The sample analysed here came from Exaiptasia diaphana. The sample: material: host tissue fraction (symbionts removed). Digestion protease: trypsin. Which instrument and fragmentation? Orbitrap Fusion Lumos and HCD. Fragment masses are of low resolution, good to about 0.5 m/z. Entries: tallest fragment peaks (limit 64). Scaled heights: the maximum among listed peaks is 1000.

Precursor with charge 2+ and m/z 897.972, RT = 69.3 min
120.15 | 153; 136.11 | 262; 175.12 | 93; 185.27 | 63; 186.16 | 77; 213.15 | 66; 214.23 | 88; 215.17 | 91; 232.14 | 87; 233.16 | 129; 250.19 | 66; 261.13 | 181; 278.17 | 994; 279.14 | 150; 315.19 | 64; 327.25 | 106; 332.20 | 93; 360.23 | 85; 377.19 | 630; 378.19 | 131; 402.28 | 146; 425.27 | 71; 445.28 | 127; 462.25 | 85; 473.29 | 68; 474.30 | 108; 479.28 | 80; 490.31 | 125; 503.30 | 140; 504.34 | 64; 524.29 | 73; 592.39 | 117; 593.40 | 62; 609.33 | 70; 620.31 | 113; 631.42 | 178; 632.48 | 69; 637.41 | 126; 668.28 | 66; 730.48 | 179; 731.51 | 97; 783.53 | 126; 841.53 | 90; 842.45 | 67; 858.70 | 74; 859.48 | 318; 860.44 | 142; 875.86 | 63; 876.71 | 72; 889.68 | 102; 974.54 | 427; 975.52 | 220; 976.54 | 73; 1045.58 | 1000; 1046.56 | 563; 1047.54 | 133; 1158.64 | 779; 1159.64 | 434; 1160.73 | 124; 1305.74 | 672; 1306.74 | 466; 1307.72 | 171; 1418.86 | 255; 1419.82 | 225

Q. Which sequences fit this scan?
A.
* YNVLFIADEVQTGLGR (very strong)

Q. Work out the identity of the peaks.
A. y10+ (1045.58), b2+ (278.17), y11+ (1158.64), y12+ (1305.74), b3+ (377.19), y10+ isotope (1046.56), y12+ isotope (1306.74), y11+ isotope (1159.64), y9+ (974.54), y8+ (859.48), y13+ (1418.86), y13+ isotope (1419.82), y9+ isotope (975.52), b2-NH3+ (261.13), y7+ (730.48), y6+ (631.42), F immonium (120.15), y4+ (402.28), y8+ isotope (860.44), y5+ (503.30), b3+ isotope (378.19), b5+ (637.41), b4+ (490.31), b5-NH3+ (620.31), y3-H2O+ (327.25), y7+ isotope (731.51), y1+ (175.12), y2-NH3+ (215.17), y8-H2O+ (841.53), y2-H2O+ (214.23), y2+ (232.14), b3-NH3+ (360.23), a4+ (462.25), a5+ (609.33), y6+ isotope (632.48), b4-NH3+ (473.29), a2+ (250.19), y5+ isotope (504.34)

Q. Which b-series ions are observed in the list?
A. b2, b3, b4 and b5.

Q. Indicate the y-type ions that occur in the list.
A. y1, y2, y4, y5, y6, y7, y8, y9, y10, y11, y12 and y13.